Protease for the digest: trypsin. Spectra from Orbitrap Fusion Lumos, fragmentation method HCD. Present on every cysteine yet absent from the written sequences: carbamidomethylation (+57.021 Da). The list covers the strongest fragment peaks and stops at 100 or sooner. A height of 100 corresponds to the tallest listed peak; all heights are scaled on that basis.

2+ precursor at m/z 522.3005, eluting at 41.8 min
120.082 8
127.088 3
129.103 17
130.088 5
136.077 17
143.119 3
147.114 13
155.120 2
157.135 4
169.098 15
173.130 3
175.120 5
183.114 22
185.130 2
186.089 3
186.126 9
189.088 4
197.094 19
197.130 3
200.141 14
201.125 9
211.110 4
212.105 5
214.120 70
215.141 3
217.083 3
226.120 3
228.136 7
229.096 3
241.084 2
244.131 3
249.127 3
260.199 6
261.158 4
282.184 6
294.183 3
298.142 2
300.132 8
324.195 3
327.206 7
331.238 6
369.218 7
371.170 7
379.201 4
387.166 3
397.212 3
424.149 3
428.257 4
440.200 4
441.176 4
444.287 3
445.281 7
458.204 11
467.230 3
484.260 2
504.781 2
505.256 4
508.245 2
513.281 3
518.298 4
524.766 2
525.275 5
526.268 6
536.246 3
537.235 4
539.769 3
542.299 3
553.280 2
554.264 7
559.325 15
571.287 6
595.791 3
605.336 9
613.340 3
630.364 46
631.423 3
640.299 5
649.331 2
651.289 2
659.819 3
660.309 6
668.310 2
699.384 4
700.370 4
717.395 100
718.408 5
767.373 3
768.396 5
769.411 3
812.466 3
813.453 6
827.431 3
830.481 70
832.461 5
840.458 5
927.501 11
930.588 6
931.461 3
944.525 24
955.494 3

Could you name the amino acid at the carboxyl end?
Lysine [K].

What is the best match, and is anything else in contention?
1. VNLSANNALK (0.99)

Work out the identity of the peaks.
y1-H2O (129.103) | y1-NH3 (130.088) | y1 (147.114) | int AL-CO (157.135) | int LS-CO (173.130) | int LS-H2O (183.114) | int AL (185.130) | int AN (186.089) | a2 (186.126) | b2-NH3 (197.094) | int NL-CO (200.141) | int LS (201.125) | b2 (214.120) | int NL (228.136) | int NN (229.096) | y2 (260.199) | int ANN (300.132) | b3 (327.206) | y3 (331.238) | int ANNA (371.170) | int SANN (387.166) | b4-NH3 (397.212) | y4-NH3 (428.257) | y4 (445.281) | y5-NH3 (542.299) | y5 (559.325) | y6-NH3 (613.340) | y6 (630.364) | y7-H2O (699.384) | y7-NH3 (700.370) | y7 (717.395) | b8-NH3 (767.373) | y8-H2O (812.466) | y8-NH3 (813.453) | y8 (830.481) | y9-NH3 (927.501) | y9 (944.525)

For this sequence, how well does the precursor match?
A theoretical m/z of 522.2958 puts the error at +8.9 ppm.

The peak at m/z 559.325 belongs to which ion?
m/z 559.325 corresponds to y5, i.e. the last 5 residues (NNALK), charge 1+.

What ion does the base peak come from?
At m/z 717.395: y7, corresponding to the last 7 residues (SANNALK), charge 1+.